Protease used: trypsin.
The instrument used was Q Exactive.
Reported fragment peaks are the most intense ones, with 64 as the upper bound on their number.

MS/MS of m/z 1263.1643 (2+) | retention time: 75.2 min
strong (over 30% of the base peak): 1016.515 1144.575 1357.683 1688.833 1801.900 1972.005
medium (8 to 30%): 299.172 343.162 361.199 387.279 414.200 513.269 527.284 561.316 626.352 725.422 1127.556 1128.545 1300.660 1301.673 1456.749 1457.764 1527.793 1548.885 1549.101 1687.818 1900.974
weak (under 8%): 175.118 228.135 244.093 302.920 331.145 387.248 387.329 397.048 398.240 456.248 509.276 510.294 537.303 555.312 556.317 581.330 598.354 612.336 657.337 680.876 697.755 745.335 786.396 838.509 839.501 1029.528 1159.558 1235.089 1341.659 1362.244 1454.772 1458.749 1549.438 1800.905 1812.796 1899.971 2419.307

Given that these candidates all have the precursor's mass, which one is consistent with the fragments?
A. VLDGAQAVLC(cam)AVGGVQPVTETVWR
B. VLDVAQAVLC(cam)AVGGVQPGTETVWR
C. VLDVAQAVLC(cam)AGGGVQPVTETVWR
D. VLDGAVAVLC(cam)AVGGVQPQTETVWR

Choice D, VLDGAVAVLC(cam)AVGGVQPQTETVWR.

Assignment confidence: almost certain, 99%
Fragment annotation:
y1 +R	175.118
y2 +W	361.199
y4 +TV	561.316
y8	1016.515
y9 +Q	1144.575
y11 +GV	1300.660
y12 +G	1357.683
y13 +V	1456.749
y14 +A	1527.793
y15 +C(cam)	1687.818
y16 +L	1800.905
y17 +V	1899.971
b5	456.248
b6 +V	555.312
b7 +A	626.352
b8 +V	725.422
b9 +L	838.509
y9-NH3	1127.556
b6-H2O	537.303
a7	598.354
int(VQ)	228.135
int(DGA)	244.093
int(GAVA)	299.172
int(C(cam)AV)	331.145
int(DGAV)	343.162
y11 M+1	1301.673
y13 M+1	1457.764